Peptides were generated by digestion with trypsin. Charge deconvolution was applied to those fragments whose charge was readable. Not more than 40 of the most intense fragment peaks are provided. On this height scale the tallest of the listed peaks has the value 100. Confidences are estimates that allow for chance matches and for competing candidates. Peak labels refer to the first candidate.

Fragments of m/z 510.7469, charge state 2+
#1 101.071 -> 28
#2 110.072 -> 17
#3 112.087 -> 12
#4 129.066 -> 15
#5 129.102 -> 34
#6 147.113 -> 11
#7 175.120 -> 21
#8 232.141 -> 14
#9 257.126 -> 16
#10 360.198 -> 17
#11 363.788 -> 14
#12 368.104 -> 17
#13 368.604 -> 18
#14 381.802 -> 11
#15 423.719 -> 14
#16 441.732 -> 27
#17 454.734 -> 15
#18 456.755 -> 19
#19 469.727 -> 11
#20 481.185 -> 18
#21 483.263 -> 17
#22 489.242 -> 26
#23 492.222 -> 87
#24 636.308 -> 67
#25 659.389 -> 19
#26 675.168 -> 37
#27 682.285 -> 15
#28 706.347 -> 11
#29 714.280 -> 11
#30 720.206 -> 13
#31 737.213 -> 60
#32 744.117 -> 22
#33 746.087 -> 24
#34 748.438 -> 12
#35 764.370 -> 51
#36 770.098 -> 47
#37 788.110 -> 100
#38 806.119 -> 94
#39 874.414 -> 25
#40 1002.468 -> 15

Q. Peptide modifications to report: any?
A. Modifications to report: none.

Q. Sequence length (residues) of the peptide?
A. 9 residues in total.

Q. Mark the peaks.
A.
mz,ion
175.120,y1 +R
232.141,y2 +G
360.198,y3 +Q
489.242,y4 +E
636.308,y5 +F
764.370,y6 +Q
129.066,b2 +AG
257.126,b3 +Q
874.414,y7-H2O
101.071,a2
112.087,imm. R-NH3

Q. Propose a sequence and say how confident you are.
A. AGQQFEQGR (99%)

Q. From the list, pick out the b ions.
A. b2 and b3.